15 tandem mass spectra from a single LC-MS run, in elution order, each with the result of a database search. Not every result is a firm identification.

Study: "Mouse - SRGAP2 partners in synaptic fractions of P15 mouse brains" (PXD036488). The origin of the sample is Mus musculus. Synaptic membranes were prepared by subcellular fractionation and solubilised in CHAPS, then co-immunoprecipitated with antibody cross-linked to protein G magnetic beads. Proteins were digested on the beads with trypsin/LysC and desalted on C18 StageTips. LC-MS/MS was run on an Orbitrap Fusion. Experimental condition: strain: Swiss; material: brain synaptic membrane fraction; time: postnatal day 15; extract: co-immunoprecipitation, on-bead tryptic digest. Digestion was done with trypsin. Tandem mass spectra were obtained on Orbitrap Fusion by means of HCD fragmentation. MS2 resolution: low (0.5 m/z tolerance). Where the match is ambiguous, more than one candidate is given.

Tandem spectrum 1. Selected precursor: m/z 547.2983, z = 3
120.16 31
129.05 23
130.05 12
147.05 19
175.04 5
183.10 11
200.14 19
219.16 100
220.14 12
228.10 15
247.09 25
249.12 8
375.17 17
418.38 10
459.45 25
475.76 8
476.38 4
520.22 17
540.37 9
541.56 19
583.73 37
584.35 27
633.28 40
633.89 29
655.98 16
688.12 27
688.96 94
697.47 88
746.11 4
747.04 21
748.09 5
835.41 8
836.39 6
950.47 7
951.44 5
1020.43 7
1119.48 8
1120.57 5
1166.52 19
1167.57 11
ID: FVQVSEDSGRLFKK (0.99)
Theoretical neutral mass: 1638.8730 Da; Order taken from the database: S8-K13
Ion assignments: y1 +K at 147.05, y7 at 835.41, y7^2 at 418.38, y8 +D at 950.47, y9^2 +E at 540.37, y10 +S at 1166.52, y10^2 at 583.73, y11^2 +V at 633.28, y12^2 +Q at 697.47, y13^2 +V at 747.04, b2 +FV at 247.09, b3 +Q at 375.17, y1-H2O at 129.05, a2 at 219.16, precursor-H2O^3 at 541.56, imm(F) at 120.16, y8+i at 951.44, y10+i at 1167.57

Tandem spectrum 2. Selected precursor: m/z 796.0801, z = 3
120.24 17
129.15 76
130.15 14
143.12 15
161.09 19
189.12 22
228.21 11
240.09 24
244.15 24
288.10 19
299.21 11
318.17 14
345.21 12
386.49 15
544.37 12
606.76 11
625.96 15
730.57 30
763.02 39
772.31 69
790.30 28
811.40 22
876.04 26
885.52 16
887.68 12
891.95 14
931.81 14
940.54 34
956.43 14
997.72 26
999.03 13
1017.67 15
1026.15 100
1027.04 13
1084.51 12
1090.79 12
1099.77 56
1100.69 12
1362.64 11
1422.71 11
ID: STFGNEEQAPLKQALPSKDTPK (0.99)
Theoretical neutral mass: 2385.2176 Da; Order taken from the database: S1-T2, Q8-A9, P10-L11, P16-D19, P21-K22
Ion assignments: y2 +PK at 244.15, y3 +T at 345.21, y7 at 772.31, y8 +L at 885.52, y9 +A at 956.43, y10 +Q at 1084.51, y11^2 +K at 606.76, y13 +PL at 1422.71, y15^2 +QA at 811.40, y16^2 +E at 876.04, y17^2 +E at 940.54, y18^2 +N at 997.72, y19^2 +G at 1026.15, y20^2 +F at 1099.77, b2 +ST at 189.12, y1-H2O at 129.15, y20-H2O^2 at 1090.79, b3-H2O at 318.17, a2 at 161.09, precursor-H2O^3 at 790.30, imm(F) at 120.24

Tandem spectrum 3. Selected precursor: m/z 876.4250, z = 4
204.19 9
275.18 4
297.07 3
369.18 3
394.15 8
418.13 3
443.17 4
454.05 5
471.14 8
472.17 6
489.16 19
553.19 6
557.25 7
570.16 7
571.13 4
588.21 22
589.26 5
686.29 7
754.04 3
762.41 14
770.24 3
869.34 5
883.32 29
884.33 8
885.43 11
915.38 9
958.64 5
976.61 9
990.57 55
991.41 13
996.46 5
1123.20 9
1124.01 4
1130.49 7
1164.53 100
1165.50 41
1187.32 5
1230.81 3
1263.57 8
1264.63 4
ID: AGPAWM[Oxidation]VTRTEGHEETPLPPAQSQTQEGGPAAGK (0.90)
Theoretical neutral mass: 3501.6583 Da; Order taken from the database: A1-A4, W5-E14, E15-T16, P17-L18, P19-A21, T25-Q26, P30-A31, G33-K34
Ion assignments: y2 +GK at 204.19, y3 +A at 275.18, y5 +PA at 443.17, y7 +GG at 557.25, y8 +E at 686.29, y10 +TQ at 915.38, y12 +SQ at 1130.49, y16^2 at 762.41, b4 at 297.07, b14^2 at 770.24, b16^2 +ET at 885.43, b18^2 +PL at 990.57, b21^2 +PPA at 1123.20, b23^2 +QS at 1230.81

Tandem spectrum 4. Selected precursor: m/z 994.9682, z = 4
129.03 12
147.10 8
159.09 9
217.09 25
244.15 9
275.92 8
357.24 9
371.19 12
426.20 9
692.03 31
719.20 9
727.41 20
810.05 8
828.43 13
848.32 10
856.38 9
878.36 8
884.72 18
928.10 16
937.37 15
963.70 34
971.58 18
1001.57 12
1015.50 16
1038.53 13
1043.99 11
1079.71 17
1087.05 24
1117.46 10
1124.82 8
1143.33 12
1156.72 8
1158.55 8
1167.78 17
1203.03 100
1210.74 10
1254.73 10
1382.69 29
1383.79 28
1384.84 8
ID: SEMENQEQIEESKEQESSSGGSLAPTVQEPKDVLEK (0.99)
Theoretical neutral mass: 3975.8379 Da; Order taken from the database: S1-E2, E4-Q6, Q8-I9, E10-Q15, G20-L23, P25-E29, P30-L34
Ion assignments: y1 +K at 147.10, y2 +E at 275.92, y7 at 828.43, y12 at 1382.69, y12^2 at 692.03, y13^2 +A at 727.41, y17^2 at 884.72, y18^2 +S at 928.10, y19^2 +S at 971.58, y20^2 +S at 1015.50, y21^2 +E at 1079.71, y27^3 at 963.70, y29^3 +QI at 1043.99, y30^3 +E at 1087.05, y33^3 +ENQ at 1210.74, b2 +SE at 217.09, b6 at 719.20, b7 +E at 848.32, y1-H2O at 129.03, y3-H2O at 371.19, b20-H2O^2 at 1124.82, y32^3 or y10-NH3 at 1167.78, y12+i at 1383.79

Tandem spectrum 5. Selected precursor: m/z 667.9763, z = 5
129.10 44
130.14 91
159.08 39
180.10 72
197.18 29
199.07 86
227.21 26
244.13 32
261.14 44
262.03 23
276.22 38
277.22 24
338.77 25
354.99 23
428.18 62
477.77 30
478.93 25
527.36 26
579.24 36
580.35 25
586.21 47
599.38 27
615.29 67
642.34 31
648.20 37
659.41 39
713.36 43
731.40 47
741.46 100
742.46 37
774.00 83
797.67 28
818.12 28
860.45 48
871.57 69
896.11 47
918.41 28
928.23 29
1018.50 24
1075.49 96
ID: LLQSLESLHRIPSAPVIPTHQTSVTTERPK (0.90)
Theoretical neutral mass: 3334.8361 Da; Order taken from the database: S4-L8, H9-A14, P15-V16, P18-T19, H20-Q21, T22-V24, T25-R28, P29-K30
Ion assignments: y2 +PK at 244.13, y6 at 731.40, y9 +TSV at 1018.50, y11^2 +HQ at 642.34, y13^2 +PT at 741.46, y16^2 +PVI at 896.11, y22^3 at 818.12, b2 +LL at 227.21, b3 +Q at 354.99, b16^2 at 871.57, b17^2 +I at 928.23, y1-H2O at 129.10, a2 at 199.07, a5 at 527.36

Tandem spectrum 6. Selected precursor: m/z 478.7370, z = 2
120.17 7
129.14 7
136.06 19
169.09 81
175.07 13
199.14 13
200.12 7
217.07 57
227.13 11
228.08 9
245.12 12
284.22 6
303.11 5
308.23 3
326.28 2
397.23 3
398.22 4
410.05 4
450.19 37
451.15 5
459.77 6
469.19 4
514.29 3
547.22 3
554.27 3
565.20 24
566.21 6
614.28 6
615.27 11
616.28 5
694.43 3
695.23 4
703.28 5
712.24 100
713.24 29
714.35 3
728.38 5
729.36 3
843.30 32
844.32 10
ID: LMFDFQR (0.99)
Theoretical neutral mass: 955.4586 Da; Order taken from the database: none
Ion assignments: y1 +R at 175.07, y2 +Q at 303.11, y3 +F at 450.19, y4 +D at 565.20, y5 +F at 712.24, y6 +M at 843.30, b2 +LM at 245.12, y4-H2O at 547.22, y5-NH3 at 695.23, b2-H2O at 227.13, a2 at 217.07, imm(F) at 120.17, y3+i at 451.15, y4+i at 566.21, y5+i at 713.24, y6+i at 844.32

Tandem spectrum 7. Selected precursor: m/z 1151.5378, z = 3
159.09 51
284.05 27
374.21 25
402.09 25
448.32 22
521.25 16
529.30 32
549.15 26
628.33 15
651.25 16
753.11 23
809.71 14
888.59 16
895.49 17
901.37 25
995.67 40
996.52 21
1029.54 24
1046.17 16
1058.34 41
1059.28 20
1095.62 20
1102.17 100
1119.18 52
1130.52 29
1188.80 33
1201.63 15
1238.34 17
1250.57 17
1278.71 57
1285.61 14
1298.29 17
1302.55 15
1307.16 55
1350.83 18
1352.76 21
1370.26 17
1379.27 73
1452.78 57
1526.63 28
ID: SGAWFFGSGPQQPSQDGTLSDTATGAGSEVPREK (0.90)
Theoretical neutral mass: 3451.5917 Da; Order taken from the database: S1-W4, P10-Q12, P13-D16, G17-D21, G25-A26, G27-E29, P31-K34
Ion assignments: y4 at 529.30, y5 +V at 628.33, y8 +GSE at 901.37, y10 +GA at 1029.54, y11 +T at 1130.52, y12 +A at 1201.63, y13 +T at 1302.55, y18^2 at 888.59, y22^2 at 1102.17, y25^2 +PQQ at 1278.71, y26^2 +G at 1307.16, y27^2 +S at 1350.83, y28^2 +G at 1379.27, y29^2 +F at 1452.78, y30^2 +F at 1526.63, b4 at 402.09, b5 +F at 549.15, b12 at 1250.57, y13-NH3 at 1285.61, y26-H2O^2 at 1298.29, y28-H2O^2 at 1370.26, a5 at 521.25, b7 or y15^2 at 753.11, imm(W) at 159.09

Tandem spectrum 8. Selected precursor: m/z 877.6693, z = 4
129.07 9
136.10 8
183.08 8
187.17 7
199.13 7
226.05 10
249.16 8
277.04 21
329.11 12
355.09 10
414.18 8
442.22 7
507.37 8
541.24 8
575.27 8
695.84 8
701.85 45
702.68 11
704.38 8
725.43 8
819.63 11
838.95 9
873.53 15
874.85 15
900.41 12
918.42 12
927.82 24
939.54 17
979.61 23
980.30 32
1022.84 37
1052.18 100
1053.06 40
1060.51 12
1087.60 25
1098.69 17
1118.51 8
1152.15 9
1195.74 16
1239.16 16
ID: FEVAQELTLSSEAPQEADSFMGVESGHIKEGGK (0.90)
Theoretical neutral mass: 3506.6511 Da; Order taken from the database: F1-E2, V3-Q5, L7-T8, P14-Q15, A17-K33
Ion assignments: y17^2 at 874.85, y18^2 +E at 939.54, y20^2 +PQ at 1052.18, y20^3 at 701.85, y21^2 +A at 1087.60, y21^3 at 725.43, y22^2 +E at 1152.15, y23^2 +S at 1195.74, y24^2 +S at 1239.16, b2 +FE at 277.04, b5 +VAQ at 575.27, b6 +E at 704.38, b8 +LT at 918.42, b10 +LS at 1118.51, y1-H2O at 129.07, y2-NH3 at 187.17, b8-H2O at 900.41, a2 at 249.16, precursor-H2O^4 at 873.53

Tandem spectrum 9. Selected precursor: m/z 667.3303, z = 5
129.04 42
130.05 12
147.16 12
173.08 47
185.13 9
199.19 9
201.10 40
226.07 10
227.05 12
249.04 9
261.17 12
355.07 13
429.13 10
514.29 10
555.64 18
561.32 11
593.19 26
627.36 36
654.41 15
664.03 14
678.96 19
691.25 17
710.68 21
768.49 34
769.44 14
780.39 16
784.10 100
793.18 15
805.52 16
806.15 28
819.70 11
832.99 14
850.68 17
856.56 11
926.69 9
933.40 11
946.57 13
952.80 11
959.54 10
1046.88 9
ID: ISPEQHWDFTAEDLKDLGEIGRGAYGSVNK (0.90)
Theoretical neutral mass: 3331.6109 Da; Order taken from the database: I1-S2, P3-T10, A11-E12, L14-K15, D16-L17, G18-E19, I20-V28
Ion assignments: y1 +K at 147.16, y2 +N at 261.17, y11^2 at 561.32, y13^2 +GE at 654.41, y15^2 +DL at 768.49, y17^3 +LK at 593.19, y18^2 +D at 946.57, y20^2 +AE at 1046.88, b2 +IS at 201.10, y1-H2O at 129.04, a2 at 173.08, precursor-H2O^5 at 664.03

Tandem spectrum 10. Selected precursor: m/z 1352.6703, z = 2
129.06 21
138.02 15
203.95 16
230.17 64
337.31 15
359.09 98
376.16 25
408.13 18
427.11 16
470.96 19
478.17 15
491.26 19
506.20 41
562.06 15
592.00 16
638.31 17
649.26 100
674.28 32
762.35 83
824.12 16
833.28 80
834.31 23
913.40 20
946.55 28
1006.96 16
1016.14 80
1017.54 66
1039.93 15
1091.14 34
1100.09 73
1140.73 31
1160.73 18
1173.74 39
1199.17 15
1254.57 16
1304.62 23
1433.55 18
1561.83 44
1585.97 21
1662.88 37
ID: TQEFPAPAAETGAETSVALALGTDTQK (0.99)
Theoretical neutral mass: 2703.3239 Da; Order taken from the database: T1-Q2, P5-A6, P7-A9, G12-A13, T15-V17, G22-T23, T25-K27
Ion assignments: y3 +TQK at 376.16, y4 +D at 491.26, y6 +GT at 649.26, y7 +L at 762.35, y8 +A at 833.28, y9 +L at 946.55, y10 +A at 1017.54, y13 +TSV at 1304.62, y14 +E at 1433.55, y16 +GA at 1561.83, y17 +T at 1662.88, y21^2 at 1016.14, y23^2 +PA at 1100.09, y24^2 +F at 1173.74, b2 +TQ at 230.17, b3 +E at 359.09, b4 +F at 506.20, b6 +PA at 674.28, b9 +PAA at 913.40, y1-H2O at 129.06, y21-H2O^2 at 1006.96, y23-H2O^2 at 1091.14, b13-NH3 at 1254.57, a4 at 478.17, y8+i at 834.31

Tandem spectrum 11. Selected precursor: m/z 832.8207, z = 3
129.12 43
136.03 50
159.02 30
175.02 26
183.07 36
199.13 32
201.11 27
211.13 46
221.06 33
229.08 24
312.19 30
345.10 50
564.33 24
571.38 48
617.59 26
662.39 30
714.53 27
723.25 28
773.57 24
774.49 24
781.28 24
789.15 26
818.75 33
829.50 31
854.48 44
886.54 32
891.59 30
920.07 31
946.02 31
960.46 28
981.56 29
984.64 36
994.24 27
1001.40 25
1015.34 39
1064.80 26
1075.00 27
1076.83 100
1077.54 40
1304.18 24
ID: VVLREAGFLRPVTIFGPIADVAR (0.90)
Theoretical neutral mass: 2495.4376 Da; Order taken from the database: E5-G7, F8-D20, V21-A22
Ion assignments: y1 +R at 175.02, y3 +VA at 345.10, y16^2 at 886.54, y19^2 +EAG at 1015.34, b2 +VV at 199.13, b3 +L at 312.19, b20^2 at 1076.83, y2-NH3 at 229.08, y8-NH3 at 781.28, b8-H2O at 854.48, b10^2 or y11-H2O^2 at 571.38, y7-H2O or y20-H2O^3 at 723.25

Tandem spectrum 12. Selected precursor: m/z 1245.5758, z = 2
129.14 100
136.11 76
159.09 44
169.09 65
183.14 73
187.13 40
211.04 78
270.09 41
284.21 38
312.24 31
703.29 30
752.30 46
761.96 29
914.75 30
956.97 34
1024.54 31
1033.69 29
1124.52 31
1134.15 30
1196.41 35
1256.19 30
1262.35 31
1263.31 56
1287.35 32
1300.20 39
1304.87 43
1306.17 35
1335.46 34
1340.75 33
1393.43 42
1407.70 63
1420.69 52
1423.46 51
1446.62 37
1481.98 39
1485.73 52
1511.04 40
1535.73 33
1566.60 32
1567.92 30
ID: QIIETAKQDVDDEYSMQYSAR (0.60)
Ion assignments: b13 at 1485.73, imm(Y) at 136.11

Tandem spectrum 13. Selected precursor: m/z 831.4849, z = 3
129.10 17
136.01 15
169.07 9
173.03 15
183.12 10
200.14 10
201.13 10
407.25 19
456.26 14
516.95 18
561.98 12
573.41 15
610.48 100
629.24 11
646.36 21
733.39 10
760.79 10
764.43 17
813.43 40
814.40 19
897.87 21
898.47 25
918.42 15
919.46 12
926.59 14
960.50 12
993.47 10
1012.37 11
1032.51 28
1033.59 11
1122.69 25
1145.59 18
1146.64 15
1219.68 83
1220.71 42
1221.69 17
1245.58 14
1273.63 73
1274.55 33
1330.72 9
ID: YRNVLSGQNLQPPVIPLFPVIK (0.90)
Theoretical neutral mass: 2491.4315 Da; Order taken from the database: Y1-L5, G7-Q8, P13-V14, P16-F18, P19-K22
Ion assignments: y4 at 456.26, y7 +PLF at 813.43, y7^2 at 407.25, y8 +I at 926.59, y10 +PV at 1122.69, y10^2 at 561.98, y11 +P at 1219.68, y11^2 at 610.48, b5 at 646.36, b6 +S at 733.39, b8 +GQ at 918.42, b9 +N at 1032.51, b9^2 at 516.95, b10 +L at 1145.59, b10^2 at 573.41, b11 +Q at 1273.63, y1-H2O at 129.10, b5-NH3 or b11-NH3^2 at 629.24, imm(Y) at 136.01, y7+i at 814.40, b9+i at 1033.59, b10+i at 1146.64, y11+i at 1220.71, b11+i at 1274.55

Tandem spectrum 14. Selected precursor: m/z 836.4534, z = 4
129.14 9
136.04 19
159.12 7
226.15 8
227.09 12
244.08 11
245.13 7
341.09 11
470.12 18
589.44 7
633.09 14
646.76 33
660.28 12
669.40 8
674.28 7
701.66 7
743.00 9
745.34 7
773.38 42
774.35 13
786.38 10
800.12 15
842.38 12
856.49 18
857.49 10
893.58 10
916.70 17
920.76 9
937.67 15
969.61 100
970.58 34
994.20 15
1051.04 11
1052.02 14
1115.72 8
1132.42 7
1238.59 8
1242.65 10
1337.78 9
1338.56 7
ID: VSDKVMIPQDEYPEINFVGLLIGPRGNTLK (0.90)
Theoretical neutral mass: 3341.7693 Da; Order taken from the database: V1-M6, P8-D10, P13-E14, N16-F17, G19-I22, G23-K30
Ion assignments: y8 at 842.38, y12 at 1238.59, y13 +V at 1337.78, y13^2 at 669.40, y15^2 +NF at 800.12, y16^2 +I at 856.49, y18^2 +PE at 969.61, y18^3 at 646.76, y19^2 +Y at 1051.04, y20^2 +E at 1115.72, b6 at 660.28, b7 +I at 773.38, b11 at 1242.65, y1-H2O at 129.14, a2 at 159.12, a7 at 745.34, y14^2 or b13-H2O^2 at 743.00, y17^2 or b16-H2O^2 at 920.76, imm(Y) at 136.04, b7+i at 774.35

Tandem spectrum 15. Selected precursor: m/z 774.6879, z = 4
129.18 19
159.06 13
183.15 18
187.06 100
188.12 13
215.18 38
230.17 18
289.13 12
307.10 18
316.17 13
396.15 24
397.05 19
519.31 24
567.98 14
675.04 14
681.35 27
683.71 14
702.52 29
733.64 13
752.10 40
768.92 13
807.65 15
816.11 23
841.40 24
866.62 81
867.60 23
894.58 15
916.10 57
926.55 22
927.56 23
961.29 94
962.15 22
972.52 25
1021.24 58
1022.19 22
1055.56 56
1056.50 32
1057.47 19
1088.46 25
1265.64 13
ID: TLTVERLLEPLVTQVTTLVNTSNKGPSGK (0.90)
Theoretical neutral mass: 3094.7238 Da; Order taken from the database: T1-L2, E5-L8, P10-L11, T16-L18, V19-K29
Ion assignments: y11 at 1088.46, y14^2 +TTL at 702.52, y15^2 +V at 752.10, y16^2 +Q at 816.11, y17^2 +T at 866.62, y18^2 +V at 916.10, y20^2 +PL at 1021.24, y20^3 at 681.35, y25^3 at 894.58, y26^3 +V at 927.56, y27^3 +T at 961.29, b2 +TL at 215.18, b3 +T at 316.17, b8 at 926.55, b9 +E at 1055.56, b11 +PL at 1265.64, b13^2 +VT at 733.64, y1-H2O at 129.18, a2 at 187.06, y19^2 or y10-NH3 at 972.52, b9+i at 1056.50